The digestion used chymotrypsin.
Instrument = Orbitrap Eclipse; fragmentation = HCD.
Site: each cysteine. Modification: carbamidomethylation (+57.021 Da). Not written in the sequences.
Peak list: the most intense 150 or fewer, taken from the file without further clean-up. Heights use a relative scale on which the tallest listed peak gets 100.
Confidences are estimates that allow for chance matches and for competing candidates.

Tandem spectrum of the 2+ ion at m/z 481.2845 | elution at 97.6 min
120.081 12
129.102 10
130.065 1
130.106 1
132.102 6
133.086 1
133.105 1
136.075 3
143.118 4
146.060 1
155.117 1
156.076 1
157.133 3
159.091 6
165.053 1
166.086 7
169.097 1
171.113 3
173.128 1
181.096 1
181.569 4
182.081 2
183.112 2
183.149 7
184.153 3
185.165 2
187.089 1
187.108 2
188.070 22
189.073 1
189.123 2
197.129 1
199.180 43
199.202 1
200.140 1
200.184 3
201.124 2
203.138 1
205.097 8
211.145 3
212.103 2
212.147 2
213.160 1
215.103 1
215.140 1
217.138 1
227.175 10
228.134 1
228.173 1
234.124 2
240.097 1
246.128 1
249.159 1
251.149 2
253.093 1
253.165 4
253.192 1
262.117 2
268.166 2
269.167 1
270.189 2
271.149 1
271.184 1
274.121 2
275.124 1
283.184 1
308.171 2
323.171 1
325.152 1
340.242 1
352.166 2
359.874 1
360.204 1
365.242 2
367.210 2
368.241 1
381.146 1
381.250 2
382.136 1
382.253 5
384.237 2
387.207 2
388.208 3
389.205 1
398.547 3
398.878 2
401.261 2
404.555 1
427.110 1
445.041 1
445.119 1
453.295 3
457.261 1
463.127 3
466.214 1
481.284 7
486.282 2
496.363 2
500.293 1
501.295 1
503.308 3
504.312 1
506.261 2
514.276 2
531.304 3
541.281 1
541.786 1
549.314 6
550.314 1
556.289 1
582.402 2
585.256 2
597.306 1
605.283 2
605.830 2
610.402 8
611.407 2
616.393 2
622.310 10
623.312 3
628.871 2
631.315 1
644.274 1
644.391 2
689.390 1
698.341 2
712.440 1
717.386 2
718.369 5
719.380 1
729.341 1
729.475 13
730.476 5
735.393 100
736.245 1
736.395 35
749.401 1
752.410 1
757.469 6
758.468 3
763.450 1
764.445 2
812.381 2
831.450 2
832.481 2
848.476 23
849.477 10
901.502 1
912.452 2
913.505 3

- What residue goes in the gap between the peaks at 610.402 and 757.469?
  The spacing of 147.067 matches phenylalanine (F), whose residue mass is 147.068.

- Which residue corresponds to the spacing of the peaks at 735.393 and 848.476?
  Observed difference: 113.083. Matching residue: leucine or isoleucine (L/I). Residue mass: 113.084.

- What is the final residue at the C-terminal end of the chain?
  That is tryptophan (W).

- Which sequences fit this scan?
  {"LIIRNFW": 0.99}

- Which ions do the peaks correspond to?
  y1+ +W at 205.097, y2+ +F at 352.166, y4+ +RN at 622.310, y5+ +I at 735.393, y6+ +I at 848.476, b2+ +LI at 227.175, b4+ +IR at 496.363, b5+ +N at 610.402, b6+ +F at 757.469, y4-NH3+ at 605.283, y5-NH3+ at 718.369, y6-NH3+ at 831.450, a2+ at 199.180, a6+ at 729.475, precursor++ at 481.284, int NF-CO at 234.124, int NF at 262.117, int RN at 271.149, int IRN at 384.237, int IRNF at 531.304, immonium F at 120.081, immonium W at 159.091, a2+ 13C at 200.184, b5+ 13C at 611.407, y4+ 13C at 623.312, a6+ 13C at 730.476, y5+ 13C at 736.395, b6+ 13C at 758.468, y6+ 13C at 849.477